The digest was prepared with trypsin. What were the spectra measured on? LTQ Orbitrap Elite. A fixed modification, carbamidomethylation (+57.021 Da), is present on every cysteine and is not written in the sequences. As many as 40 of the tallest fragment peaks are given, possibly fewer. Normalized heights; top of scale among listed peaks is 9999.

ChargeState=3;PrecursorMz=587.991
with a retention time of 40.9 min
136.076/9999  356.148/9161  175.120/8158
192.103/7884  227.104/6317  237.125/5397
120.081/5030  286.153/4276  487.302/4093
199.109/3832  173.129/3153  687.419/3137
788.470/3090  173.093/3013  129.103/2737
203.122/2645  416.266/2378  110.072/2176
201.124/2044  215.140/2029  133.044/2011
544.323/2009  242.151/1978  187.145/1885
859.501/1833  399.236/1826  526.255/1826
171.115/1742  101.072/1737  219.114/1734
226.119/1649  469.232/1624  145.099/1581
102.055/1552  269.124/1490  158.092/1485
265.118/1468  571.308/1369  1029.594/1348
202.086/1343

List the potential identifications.
1. YTPEEIGLATVTALQR, probability 0.99

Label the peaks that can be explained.
101.072: imm Q | 102.055: imm E | 136.076: imm Y | 158.092: y1-NH3 | 175.120: y1 | 237.125: a2 | 242.151: internal-GLA | 265.118: b2 | 286.153: y2-NH3 | 356.148: internal-PEE | 399.236: y3-NH3 | 416.266: y3 | 469.232: internal-PEEI | 487.302: y4 | 526.255: internal-PEEIG | 687.419: y6 | 788.470: y7 | 859.501: y8 | 1029.594: y10

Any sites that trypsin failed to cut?
No missed sites.

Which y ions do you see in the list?
y1, y3, y4, y6, y7, y8 and y10.

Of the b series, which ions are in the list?
b2.

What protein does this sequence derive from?
Fructose-bisphosphate aldolase (CSKR_113606, A0A8T1MDJ1, Clonorchis sinensis), residues 243 to 258.